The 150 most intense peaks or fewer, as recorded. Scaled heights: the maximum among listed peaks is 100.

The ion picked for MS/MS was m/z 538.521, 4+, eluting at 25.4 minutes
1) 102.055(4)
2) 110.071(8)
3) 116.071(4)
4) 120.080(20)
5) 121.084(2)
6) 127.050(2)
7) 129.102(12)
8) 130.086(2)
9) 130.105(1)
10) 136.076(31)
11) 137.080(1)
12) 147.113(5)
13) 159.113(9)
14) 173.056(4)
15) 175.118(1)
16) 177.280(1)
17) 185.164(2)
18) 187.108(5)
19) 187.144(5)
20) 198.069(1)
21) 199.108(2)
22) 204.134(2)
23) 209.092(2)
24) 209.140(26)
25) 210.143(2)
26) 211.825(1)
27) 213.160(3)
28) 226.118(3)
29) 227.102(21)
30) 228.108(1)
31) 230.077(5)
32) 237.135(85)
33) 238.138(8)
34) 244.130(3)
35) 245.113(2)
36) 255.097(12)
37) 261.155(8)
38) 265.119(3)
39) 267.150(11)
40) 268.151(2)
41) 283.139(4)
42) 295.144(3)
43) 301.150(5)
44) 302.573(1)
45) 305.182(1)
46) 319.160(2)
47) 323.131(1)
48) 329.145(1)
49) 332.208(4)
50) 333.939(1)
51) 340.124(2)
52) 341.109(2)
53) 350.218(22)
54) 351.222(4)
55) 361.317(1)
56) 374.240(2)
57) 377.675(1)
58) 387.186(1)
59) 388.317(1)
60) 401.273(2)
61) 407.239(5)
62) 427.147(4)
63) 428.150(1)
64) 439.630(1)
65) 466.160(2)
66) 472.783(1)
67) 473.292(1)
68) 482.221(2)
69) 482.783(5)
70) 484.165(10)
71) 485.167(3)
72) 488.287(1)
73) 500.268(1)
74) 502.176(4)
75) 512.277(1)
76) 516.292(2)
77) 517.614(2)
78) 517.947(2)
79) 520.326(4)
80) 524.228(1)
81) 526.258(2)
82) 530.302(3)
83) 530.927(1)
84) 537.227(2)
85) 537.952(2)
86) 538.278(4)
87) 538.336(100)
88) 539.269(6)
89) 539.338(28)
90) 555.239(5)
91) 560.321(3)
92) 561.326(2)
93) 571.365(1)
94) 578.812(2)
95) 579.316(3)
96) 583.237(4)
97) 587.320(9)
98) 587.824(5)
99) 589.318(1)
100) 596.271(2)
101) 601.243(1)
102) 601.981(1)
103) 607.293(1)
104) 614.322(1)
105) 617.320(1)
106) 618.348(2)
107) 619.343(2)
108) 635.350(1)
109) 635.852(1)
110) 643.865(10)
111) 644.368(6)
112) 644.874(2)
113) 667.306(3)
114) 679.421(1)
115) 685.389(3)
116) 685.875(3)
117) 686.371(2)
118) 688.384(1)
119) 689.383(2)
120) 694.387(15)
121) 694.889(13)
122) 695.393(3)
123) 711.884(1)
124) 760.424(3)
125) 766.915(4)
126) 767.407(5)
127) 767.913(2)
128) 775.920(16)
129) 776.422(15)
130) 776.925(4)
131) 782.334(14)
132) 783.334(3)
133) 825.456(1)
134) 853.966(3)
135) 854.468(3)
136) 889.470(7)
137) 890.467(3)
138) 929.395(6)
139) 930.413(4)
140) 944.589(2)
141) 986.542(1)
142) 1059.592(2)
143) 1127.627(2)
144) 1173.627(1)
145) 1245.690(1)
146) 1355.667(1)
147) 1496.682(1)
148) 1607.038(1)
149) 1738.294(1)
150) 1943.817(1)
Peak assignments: 136.076 is imm Y | 775.920 is y12++ | 694.387 is y11++ | 776.422 is y12++ M+1 | 694.889 is y11++ M+1 | 129.102 is y1-H2O | 255.097 is b2-H2O | 643.865 is y10++ | 484.165 is b5-H2O | 587.320 is y9++ | 261.155 is y2 | 644.368 is y10++ M+1 | 587.824 is y9++ M+1 | 230.077 is internal GDG | 767.407 is y12-NH3++ | 147.113 is y1 | 766.915 is y12-H2O++ | 502.176 is b5 | 583.237 is b6-H2O | 427.147 is b4-H2O | 776.925 is y12++ M+2 | 102.055 is imm E | 116.071 is a1 | 695.393 is y11++ M+2 | 685.875 is y11-NH3++ | 244.130 is y2-NH3 | 485.167 is b5-H2O M+1 | 530.302 is y8++ | 853.966 is y14++ | 854.468 is y14++ M+1 | 560.321 is y4 | 685.389 is y11-H2O++ | 579.316 is y9-NH3++ M+1 | 245.113 is a2 | 578.812 is y9-NH3++ | 767.913 is y12-NH3++ M+1 | 686.371 is y11-NH3++ M+1 | 1059.592 is y8 | 130.086 is y1-NH3 | 374.240 is y3 | 644.874 is y10++ M+2 | 517.947 is y12+++ M+1 | 517.614 is y12+++ | 561.326 is y4 M+1 | 130.105 is y1-H2O M+1 | 688.384 is y5 | 635.852 is y10-NH3++ M+1 | 825.456 is y13++ | 635.350 is y10-NH3++ | 1173.627 is y9 | 472.783 is y7++ | 601.243 is b6 | 329.145 is internal GDGV | 428.150 is b4-H2O M+1 | 137.080 is imm Y M+1
What it could be:
1) [+42.0106]-TEGDGVYTLNDKKQWINK: 99%
Calculated monoisotopic mass: 2150.0644 Da
Neutral mass: 2150.055 Da
Order not shown by the fragments: T1-D4

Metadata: Sampled organism(s): Homo sapiens. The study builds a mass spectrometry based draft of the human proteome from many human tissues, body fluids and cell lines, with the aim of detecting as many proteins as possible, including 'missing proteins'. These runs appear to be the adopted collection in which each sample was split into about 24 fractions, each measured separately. Proteins were subjected to digestion with trypsin. Method used for fragmentation: HCD.